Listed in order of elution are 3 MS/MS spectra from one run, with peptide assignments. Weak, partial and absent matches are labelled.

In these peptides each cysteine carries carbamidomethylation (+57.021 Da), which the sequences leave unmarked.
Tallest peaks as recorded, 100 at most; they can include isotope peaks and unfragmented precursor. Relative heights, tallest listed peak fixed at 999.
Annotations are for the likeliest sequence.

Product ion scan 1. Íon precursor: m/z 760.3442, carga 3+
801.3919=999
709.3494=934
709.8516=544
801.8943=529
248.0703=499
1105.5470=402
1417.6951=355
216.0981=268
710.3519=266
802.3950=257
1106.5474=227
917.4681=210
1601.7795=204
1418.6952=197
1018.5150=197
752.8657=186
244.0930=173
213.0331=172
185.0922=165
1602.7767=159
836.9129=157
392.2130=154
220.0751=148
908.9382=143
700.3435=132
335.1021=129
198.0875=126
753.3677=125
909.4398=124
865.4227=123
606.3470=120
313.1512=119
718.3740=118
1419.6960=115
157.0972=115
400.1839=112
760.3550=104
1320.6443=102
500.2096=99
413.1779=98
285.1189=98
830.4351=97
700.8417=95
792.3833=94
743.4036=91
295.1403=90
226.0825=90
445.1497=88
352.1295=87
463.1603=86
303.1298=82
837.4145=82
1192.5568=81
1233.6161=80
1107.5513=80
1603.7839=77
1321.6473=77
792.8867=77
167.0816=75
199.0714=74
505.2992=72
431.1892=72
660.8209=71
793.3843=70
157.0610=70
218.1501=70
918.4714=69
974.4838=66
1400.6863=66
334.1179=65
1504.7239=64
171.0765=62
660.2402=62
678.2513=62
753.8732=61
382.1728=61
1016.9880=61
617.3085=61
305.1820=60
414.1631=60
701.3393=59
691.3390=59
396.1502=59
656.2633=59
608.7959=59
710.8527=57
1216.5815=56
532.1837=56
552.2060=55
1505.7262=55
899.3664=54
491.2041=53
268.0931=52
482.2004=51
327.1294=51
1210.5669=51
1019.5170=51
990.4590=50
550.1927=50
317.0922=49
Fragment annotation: 718.3740 y6, 974.4838 y8, 1105.5470 y9, 1192.5568 y10, 656.2633 b6, 500.2096 b9^2, 491.2041 b9-18^2, 1106.5474 y9+i, 1107.5513 y9+2i
Likeliest peptide: HSQTSDQNTSSMQQNQDTLK via the M+1 peak (fairly high, 85%) / another sequence or form (very low, 15%)

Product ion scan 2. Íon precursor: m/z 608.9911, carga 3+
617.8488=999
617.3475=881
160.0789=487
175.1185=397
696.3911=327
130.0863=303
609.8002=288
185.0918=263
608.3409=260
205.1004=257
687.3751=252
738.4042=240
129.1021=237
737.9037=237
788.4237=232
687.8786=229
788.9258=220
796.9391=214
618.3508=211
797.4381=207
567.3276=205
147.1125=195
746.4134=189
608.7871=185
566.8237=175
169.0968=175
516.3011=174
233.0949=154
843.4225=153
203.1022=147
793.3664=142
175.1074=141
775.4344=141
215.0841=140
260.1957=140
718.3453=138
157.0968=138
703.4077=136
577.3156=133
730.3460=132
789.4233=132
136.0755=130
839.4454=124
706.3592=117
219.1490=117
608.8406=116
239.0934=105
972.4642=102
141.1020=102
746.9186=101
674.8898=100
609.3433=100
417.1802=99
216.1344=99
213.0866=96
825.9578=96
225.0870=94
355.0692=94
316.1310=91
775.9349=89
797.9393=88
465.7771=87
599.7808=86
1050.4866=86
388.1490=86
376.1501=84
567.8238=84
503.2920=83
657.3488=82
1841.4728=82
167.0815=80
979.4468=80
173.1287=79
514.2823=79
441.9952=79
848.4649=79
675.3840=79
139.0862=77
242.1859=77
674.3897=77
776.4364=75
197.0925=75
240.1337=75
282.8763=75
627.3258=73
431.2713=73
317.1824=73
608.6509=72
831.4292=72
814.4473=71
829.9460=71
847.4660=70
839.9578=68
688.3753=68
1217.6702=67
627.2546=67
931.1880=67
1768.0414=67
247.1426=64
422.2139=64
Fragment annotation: none made
Likeliest peptide: no peptide assigned

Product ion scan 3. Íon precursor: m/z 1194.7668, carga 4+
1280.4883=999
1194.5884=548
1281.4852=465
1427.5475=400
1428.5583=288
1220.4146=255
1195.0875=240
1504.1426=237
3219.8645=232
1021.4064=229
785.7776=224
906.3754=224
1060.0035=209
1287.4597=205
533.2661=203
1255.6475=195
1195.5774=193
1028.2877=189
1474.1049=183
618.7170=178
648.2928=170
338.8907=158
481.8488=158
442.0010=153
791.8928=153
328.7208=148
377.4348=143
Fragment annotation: none made
Likeliest peptide: not identified

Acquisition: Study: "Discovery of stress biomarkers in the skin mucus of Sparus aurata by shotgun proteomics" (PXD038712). Taxon: Sparus aurata. enzyme=trypsin. The experiment used Q Exactive as its mass spectrometer.